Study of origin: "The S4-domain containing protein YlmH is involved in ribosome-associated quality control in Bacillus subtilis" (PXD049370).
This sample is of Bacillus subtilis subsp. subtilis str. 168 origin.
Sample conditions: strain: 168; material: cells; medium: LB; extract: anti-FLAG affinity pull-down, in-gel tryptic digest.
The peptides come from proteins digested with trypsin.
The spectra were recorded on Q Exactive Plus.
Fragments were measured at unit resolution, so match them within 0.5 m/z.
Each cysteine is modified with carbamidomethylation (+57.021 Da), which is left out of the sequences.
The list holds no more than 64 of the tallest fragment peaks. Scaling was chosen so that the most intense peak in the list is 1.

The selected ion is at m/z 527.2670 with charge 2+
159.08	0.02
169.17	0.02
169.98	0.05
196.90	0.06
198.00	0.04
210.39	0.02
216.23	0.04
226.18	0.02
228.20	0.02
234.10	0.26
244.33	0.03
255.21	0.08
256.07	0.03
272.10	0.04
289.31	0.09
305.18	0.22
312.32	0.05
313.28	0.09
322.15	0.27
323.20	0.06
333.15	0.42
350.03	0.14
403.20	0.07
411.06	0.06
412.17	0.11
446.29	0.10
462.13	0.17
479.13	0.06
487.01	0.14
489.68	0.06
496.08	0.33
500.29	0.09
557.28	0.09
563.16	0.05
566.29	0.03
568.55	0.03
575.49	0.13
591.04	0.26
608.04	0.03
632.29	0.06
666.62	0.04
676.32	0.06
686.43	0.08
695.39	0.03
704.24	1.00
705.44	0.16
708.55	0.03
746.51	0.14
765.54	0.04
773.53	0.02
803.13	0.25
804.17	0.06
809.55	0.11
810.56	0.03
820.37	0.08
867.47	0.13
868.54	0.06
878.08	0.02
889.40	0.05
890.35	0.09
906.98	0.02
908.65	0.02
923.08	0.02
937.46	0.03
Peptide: WYEELVSK
Confidence in the match: 99%
Modifications: none | Precursor error: +1.5 ppm | Intensity explained: 50% | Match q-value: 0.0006 | Measured neutral mass: 1052.519 Da | Cleavage: one end was not made by the enzyme
Ion assignments: 234.10 y2 +SK; 333.15 y3 +V; 446.29 y4 +L; 575.49 y5 +E; 704.24 y6 +E; 867.47 y7 +Y; 350.03 b2 +WY; 479.13 b3 +E; 820.37 b6 +ELV; 557.28 y5-H2O; 686.43 y6-H2O; 462.13 b3-NH3; 889.40 b7-H2O; 322.15 a2; 705.44 y6 isotope; 868.54 y7 isotope